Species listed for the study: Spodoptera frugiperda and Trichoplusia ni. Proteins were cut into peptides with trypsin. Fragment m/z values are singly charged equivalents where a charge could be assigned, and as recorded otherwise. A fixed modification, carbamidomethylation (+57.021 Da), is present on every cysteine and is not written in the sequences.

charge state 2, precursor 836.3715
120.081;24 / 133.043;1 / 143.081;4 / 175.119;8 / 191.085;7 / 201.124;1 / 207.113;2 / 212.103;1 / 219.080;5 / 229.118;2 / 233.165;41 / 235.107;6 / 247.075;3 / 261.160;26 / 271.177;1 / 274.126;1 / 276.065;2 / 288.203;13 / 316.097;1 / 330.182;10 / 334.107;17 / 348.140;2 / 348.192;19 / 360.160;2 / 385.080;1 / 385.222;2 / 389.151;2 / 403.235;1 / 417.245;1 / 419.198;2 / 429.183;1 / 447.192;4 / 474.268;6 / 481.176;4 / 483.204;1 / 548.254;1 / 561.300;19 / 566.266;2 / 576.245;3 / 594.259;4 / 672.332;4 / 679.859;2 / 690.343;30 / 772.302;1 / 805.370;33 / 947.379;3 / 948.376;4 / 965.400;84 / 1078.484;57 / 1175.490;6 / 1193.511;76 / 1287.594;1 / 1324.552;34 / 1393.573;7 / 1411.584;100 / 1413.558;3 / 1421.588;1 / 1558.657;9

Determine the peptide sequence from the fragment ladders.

Precursor (2+) at m/z 836.3715: neutral mass 1670.728 Da.

y series | from C-terminus | start H2O + H+ (19.018):
y1 175.119: +156.101 = R
y2 288.203: +113.084 = L/I
y3 417.245: +129.042 = E
y4 474.268: +57.023 = G
y5 561.300: +87.032 = S
y6 690.343: +129.043 = E
y7 805.370: +115.027 = D
y8 965.400: +160.030 = C(+57.02)
y9 1078.484: +113.084 = L/I
y10 1193.511: +115.027 = D
y11 1324.552: +131.041 = M
y12 1411.584: +87.032 = S
y13 1558.657: +147.073 = F
Whole peptide (MH+) minus the last y ion: 113.08 = L/I

b series, reading in from the N-terminus, initial value a proton (1.007):
b2 261.160: +260.153 = a gap that may be F + L/I (this step gives no order)
b3 348.192: +87.032 = S
b5 594.259: +246.067 = a gap that may be D + M (this step gives no order)

The peptide assignment is LFSMDLCDESGEIR, for which the calculated mass is 1670.728 Da. Caveat: nothing in these steps tells L from I.

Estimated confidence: very strong, 99%
What each peak is:
m/z 175.119: y1
m/z 288.203: y2
m/z 417.245: y3
m/z 474.268: y4
m/z 561.300: y5
m/z 690.343: y6
m/z 805.370: y7
m/z 965.400: y8
m/z 483.204: y8 2+
m/z 1078.484: y9
m/z 1193.511: y10
m/z 1324.552: y11
m/z 1411.584: y12
m/z 1558.657: y13
m/z 261.160: b2
m/z 348.192: b3
m/z 594.259: b5
m/z 271.177: y2-NH3
m/z 672.332: y6-H2O
m/z 948.376: y8-NH3
m/z 1175.490: y10-H2O
m/z 1393.573: y12-H2O
m/z 330.182: b3-H2O
m/z 576.245: b5-H2O
m/z 233.165: a2
m/z 566.266: a5
m/z 191.085: internal-SM-CO
m/z 201.124: internal-DL-CO
m/z 207.113: internal-FS-CO
m/z 219.080: internal-SM
m/z 229.118: internal-DL
m/z 235.107: internal-FS
m/z 247.075: internal-MD
m/z 276.065: internal-CD
m/z 316.097: internal-SMD-H2O
m/z 334.107: internal-SMD
m/z 360.160: internal-MDL
m/z 389.151: internal-DLC
m/z 447.192: internal-SMDL
m/z 481.176: internal-FSMD
m/z 120.081: immonium F
m/z 133.043: immonium C(cam)